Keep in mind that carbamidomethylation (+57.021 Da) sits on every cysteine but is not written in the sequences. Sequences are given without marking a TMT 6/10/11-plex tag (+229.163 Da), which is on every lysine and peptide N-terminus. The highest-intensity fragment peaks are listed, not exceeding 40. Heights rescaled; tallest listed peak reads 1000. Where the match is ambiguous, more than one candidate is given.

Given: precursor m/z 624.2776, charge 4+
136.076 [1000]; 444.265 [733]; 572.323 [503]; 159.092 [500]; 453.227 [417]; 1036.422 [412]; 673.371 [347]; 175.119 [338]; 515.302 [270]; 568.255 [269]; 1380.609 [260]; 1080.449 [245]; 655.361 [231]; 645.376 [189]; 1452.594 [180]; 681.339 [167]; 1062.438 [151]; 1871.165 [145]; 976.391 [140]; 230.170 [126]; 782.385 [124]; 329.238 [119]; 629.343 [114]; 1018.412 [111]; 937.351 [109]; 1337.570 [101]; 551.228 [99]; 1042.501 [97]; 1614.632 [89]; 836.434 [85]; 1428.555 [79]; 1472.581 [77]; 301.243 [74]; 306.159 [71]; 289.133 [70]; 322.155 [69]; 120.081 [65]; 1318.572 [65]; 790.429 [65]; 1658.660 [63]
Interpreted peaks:
136.076  imm. Y
444.265  b2
572.323  b4
159.092  imm. W
453.227  y3
673.371  b5
175.119  y1
515.302  b3
568.255  y4
655.361  b5-H2O
645.376  a5
1452.594  b10
681.339  y5
230.170  whole tag
782.385  y6
329.238  b1
551.228  y4-NH3
1042.501  y8
836.434  b6
1472.581  y11
301.243  a1
306.159  y2
289.133  y2-NH3
120.081  imm. F
1658.660  y12
Suggested sequence: VDAGTYWYNDPYTLDFMR, carrying a calcium ion in place of two protons (+37.947 Da) at an undetermined site, probability 0.90
Precursor neutral mass: 2493.081 Da

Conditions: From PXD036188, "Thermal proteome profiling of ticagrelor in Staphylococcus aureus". Material from Staphylococcus aureus was analysed. Proteolytic enzyme: trypsin. For these measurements the instrument was Q Exactive.